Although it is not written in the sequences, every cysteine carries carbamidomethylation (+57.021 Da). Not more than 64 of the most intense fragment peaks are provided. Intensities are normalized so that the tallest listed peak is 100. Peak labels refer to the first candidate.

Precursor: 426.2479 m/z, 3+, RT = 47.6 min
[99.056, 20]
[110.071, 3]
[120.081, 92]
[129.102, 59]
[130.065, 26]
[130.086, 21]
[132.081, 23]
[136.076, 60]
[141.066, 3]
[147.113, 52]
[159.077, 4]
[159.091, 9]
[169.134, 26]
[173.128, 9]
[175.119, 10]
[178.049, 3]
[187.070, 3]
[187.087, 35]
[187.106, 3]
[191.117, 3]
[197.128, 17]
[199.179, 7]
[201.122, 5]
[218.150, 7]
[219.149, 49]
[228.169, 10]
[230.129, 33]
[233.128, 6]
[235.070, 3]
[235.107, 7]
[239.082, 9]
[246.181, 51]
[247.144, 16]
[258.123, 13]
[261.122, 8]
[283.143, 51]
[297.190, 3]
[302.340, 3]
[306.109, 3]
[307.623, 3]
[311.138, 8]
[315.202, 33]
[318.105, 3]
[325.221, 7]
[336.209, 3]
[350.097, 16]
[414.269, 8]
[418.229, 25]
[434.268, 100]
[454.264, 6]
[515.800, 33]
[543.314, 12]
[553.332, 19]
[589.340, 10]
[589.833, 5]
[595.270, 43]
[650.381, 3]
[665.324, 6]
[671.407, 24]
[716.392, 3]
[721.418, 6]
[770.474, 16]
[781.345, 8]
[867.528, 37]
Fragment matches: y1 147.113 | y2 218.150 | y3 315.202 | y4 414.269 | y5 543.314 | y6 671.407 | y6++ 336.209 | y7 770.474 | y8 867.528 | y8++ 434.268 | y9++ 515.800 | b2 247.144 | y1-H2O 129.102 | y1-NH3 130.086 | y2-NH3 201.122 | y3-H2O 297.190 | a2 219.149 | PV-CO internal 169.134 | PV internal 197.128 | VK internal 228.169 | YP-CO internal 233.128 | YP internal 261.122 | FY-CO internal 283.143 | FY internal 311.138 | PVK internal 325.221 | PVKE internal 454.264 | PVKEV internal 553.332 | PVKEVP internal 650.381 | imm. F 120.081 | imm. Y 136.076
Suggested sequence: VFYPVKEVPAK
Probability correct: 99%
Calculated monoisotopic mass: 1275.7227 Da | Precursor error: -0.7 ppm | Intensity explained: 66% | Bond coverage: 9 of 10 | Precursor neutral mass: 1275.722 Da

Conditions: Proteins were subjected to digestion with trypsin.